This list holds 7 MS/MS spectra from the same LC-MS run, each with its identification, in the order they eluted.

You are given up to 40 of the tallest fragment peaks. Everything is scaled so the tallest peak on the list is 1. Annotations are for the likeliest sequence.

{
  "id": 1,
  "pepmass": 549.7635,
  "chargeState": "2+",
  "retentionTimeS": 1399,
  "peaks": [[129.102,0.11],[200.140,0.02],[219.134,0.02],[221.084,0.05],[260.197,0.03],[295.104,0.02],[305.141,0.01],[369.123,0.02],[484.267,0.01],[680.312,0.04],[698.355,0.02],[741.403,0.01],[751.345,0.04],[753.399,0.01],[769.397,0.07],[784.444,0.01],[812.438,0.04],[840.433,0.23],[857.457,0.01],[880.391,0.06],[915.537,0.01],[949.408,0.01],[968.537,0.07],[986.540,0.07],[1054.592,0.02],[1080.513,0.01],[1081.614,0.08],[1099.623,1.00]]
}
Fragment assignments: y2 (219.134), b5²⁺ (305.141), b6 (680.312), b7 (751.345), b8 (880.391), b9-H2O (949.408)
Putative IDs:
#1 REHDAAAESL (confidence 90%)
Calculated mass: 1097.5102 Da
Taxon: Homo sapiens
Probable second peptide in the scan: SPASRQAAAKL (2+), giving y2 (260.197), b7 (698.355), b8 (769.397), b9 (840.433), y9 (915.537)

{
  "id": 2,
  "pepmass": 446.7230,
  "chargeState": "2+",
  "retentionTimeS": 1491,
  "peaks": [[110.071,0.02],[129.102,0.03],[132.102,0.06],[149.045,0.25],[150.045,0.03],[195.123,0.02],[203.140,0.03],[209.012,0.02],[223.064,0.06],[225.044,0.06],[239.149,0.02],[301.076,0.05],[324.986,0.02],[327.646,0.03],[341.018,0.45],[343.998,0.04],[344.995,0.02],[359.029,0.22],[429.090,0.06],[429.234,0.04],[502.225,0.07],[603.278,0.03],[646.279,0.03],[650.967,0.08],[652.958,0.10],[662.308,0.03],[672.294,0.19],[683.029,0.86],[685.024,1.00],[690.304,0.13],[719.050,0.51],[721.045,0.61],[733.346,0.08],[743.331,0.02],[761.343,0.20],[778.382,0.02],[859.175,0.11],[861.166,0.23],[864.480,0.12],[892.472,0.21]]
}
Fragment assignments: y1 (132.102), y2 (203.140), b4 (502.225), b5 (603.278), a6 (662.308), b6-H2O (672.294), b6 (690.304), a7 (733.346), b7-H2O (743.331), b7 (761.343)
Putative IDs:
#1 RETDTSAL (confidence 85%)
#2 another sequence or form (confidence 15%)
Calculated mass: 891.4298 Da
Taxon: Homo sapiens

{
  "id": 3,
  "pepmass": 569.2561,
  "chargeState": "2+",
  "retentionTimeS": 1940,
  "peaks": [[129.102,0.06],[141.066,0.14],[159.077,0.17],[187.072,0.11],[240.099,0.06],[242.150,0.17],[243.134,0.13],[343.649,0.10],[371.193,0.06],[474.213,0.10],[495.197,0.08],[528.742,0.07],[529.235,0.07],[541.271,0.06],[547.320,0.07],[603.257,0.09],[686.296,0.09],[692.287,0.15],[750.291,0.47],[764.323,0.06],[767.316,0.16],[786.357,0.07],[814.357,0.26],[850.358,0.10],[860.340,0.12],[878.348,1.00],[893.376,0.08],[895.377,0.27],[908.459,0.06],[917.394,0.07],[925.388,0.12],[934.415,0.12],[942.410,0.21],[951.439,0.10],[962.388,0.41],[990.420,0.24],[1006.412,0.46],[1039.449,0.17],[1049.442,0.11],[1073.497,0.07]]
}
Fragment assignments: a2 (159.077), b2 (187.072), y2-H2O (242.150), y2-NH3 (243.134), y3-NH3 (371.193), b4 (474.213), b8-NH3²⁺ (495.197), b5 (603.257), b6-CH4SO (686.296), b6 (750.291), b7-CH4SO (814.357), a7 (850.358), b7-H2O (860.340), b7 (878.348), y7-NH3 (934.415), b8-CH4SO (942.410), y7 (951.439), b8 (1006.412)
Putative IDs:
#1 GEMREM[+15.9949]QQL (confidence 98%)
Calculated mass: 1136.4954 Da
Taxon: Homo sapiens

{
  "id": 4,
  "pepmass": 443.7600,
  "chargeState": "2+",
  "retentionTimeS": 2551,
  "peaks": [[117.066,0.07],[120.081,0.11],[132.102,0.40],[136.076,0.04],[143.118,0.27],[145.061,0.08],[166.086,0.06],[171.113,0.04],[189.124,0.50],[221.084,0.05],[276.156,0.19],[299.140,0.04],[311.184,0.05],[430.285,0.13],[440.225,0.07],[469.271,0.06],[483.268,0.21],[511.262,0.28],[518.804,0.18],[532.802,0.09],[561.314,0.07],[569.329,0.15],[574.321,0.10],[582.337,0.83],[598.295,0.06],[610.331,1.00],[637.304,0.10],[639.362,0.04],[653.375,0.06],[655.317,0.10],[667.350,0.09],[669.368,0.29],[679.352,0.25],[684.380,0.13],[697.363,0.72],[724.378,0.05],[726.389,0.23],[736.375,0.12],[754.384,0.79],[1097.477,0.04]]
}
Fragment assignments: y1 (132.102), b7-NH3 (667.350), b7 (684.380)
Putative IDs:
#1 ASVRVGNAL (confidence 90%)
Calculated mass: 885.5032 Da
Taxon: Homo sapiens

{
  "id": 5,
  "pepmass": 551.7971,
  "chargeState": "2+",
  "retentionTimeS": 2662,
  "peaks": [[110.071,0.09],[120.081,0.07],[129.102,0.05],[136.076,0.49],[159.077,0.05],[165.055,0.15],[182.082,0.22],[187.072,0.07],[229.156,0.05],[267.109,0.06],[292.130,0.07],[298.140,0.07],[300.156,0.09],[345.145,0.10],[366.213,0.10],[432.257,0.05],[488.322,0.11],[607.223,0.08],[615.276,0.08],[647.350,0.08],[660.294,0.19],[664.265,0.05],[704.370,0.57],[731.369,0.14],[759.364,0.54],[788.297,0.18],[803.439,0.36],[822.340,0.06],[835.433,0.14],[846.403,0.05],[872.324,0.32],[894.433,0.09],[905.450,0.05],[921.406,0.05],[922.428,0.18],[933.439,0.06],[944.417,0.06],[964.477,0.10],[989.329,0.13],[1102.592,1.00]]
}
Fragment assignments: a2 (159.077), b2 (187.072), b3 (300.156), y4 (432.257), y6 (647.350), y7 (704.370), y8 (803.439), precursor (1102.592)
Putative IDs:
#1 GEIVGSQGSRL (confidence 98%)
Calculated mass: 1101.5778 Da
Taxon: Homo sapiens

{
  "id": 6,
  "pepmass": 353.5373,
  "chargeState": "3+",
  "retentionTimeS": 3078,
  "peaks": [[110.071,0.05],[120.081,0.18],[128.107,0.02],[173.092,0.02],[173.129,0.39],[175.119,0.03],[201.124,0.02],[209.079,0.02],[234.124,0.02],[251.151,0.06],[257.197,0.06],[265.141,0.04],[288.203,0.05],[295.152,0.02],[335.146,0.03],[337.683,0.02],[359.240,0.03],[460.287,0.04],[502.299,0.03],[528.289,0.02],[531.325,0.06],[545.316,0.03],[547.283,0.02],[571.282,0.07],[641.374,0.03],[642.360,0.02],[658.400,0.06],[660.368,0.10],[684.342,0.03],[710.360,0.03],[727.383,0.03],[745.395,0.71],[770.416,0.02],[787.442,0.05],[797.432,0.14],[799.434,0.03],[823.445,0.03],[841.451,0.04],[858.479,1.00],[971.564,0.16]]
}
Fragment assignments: a2 (173.129), b2 (201.124), y2 (288.203), y4 (502.299), y5-NH3 (641.374), y5 (658.400), y6-NH3 (770.416), y6 (787.442), y7-NH3 (841.451), y7 (858.479), y8 (971.564)
Putative IDs:
#1 SLAERVDRL (confidence 98%)
Calculated mass: 1057.5880 Da
Taxon: Homo sapiens
Probable second peptide in the scan: FLHEATARL (3+), giving y3 (359.240), y4 (460.287), y5 (531.325), y6 (660.368), y7 (797.432)

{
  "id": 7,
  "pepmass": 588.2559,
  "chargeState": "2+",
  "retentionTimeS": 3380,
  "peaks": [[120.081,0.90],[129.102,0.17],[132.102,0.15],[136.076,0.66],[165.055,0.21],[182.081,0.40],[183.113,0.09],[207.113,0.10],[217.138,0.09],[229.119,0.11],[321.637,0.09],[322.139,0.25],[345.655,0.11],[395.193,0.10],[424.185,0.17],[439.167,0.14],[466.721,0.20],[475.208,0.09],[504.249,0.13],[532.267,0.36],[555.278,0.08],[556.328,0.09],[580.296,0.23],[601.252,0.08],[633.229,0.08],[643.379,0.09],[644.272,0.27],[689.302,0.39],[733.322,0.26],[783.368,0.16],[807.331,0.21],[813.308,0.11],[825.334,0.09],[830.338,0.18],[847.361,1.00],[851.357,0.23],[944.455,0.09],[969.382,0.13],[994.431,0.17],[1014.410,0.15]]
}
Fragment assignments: imm(F) (120.081), imm(Y) (136.076), y1 (182.081), DL internal (229.119), b7²⁺ (424.185), b4 (504.249), b5-CH4SO (555.278), b6 (733.322), b7-CH4SO (783.368), b7-NH3 (830.338), b7 (847.361), b8 (994.431)
Putative IDs:
#1 KM[+15.9949]DLDNNFY (confidence 99%)
Calculated mass: 1174.4965 Da
Taxon: Homo sapiens

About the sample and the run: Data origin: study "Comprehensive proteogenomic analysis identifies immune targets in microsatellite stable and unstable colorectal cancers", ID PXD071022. The specimen is from Homo sapiens. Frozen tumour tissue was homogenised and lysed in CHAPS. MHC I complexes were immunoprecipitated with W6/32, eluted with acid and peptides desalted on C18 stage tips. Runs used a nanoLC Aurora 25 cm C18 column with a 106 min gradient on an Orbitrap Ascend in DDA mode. Experimental condition: material: primary tumor tissue (colon); clinical group: colorectal adenocarcinoma; extract: HLA class I peptides (W6/32 immunoprecipitation). Prep note: protease digestion skipped. Instrument = Orbitrap Ascend.